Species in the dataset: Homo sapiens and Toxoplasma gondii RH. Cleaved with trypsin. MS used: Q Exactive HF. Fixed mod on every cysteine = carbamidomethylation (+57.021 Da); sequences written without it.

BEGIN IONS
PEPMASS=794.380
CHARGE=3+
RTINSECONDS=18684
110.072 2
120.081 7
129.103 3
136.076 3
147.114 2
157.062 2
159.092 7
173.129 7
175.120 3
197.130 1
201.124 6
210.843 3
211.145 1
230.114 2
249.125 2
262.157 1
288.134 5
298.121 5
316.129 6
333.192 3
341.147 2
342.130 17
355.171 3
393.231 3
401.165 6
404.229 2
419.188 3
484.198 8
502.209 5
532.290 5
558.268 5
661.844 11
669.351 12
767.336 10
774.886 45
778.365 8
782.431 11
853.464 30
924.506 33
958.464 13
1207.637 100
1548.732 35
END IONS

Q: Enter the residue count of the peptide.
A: 20 residues.

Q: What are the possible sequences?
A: EWWMTVPEDPWAALHAGAWK
Reliability: 0.99

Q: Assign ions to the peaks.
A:
m/z 147.114: y_1
m/z 333.192: y_2
m/z 404.229: y_3
m/z 532.290: y_5
m/z 669.351: y_6
m/z 782.431: y_7
m/z 853.464: y_8
m/z 924.506: y_9
m/z 1207.637: y_11
m/z 661.844: y_12 2+
m/z 774.886: y_14 2+
m/z 316.129: b_2
m/z 502.209: b_3
m/z 129.103: y_1-H2O
m/z 298.121: b_2-H2O
m/z 484.198: b_3-H2O
m/z 288.134: a_2
m/z 173.129: int TV-CO
m/z 197.130: int VP
m/z 201.124: int TV
m/z 342.130: int PED
m/z 110.072: Imm-H
m/z 159.092: Imm-W

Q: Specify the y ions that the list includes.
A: y1, y2, y3, y5, y6, y7, y8, y9, y11, y12 and y14.

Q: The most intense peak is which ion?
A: It is y_11 at m/z 1207.637: the last 11 residues (PWAALHAGAWK), charge 1+.